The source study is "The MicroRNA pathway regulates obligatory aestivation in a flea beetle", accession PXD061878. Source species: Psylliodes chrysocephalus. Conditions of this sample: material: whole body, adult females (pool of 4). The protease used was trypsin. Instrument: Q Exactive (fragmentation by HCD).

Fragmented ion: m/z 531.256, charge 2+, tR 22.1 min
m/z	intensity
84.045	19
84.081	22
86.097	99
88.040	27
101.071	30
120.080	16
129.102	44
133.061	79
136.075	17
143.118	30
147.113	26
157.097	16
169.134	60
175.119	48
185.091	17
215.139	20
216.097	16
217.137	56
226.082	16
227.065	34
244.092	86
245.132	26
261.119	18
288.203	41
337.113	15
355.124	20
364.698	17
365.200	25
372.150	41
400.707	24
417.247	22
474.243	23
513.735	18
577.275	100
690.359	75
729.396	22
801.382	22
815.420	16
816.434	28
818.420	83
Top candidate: DQQIC[Carbamidomethyl]ELR, 99%
Mods: carbamidomethylation on C5
Formula: C42H72N14O16S
Calculated mass: 1060.4971 Da
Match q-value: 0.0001
Organism: Psylliodes chrysocephalus
Observed mass: 1060.497 Da
Stretches of unproven order: D1-Q2
Assigned peaks:
84.05: imm E-H2O
86.10: imm L/I
88.04: a1
101.07: imm Q
175.12: y1
216.10: a2
226.08: b2-H2O
227.07: b2-NH3
244.09: b2
288.20: y2
355.12: b3-NH3
372.15: b3
400.71: y6-H2O^2
417.25: y3
577.28: y4
690.36: y5
818.42: y6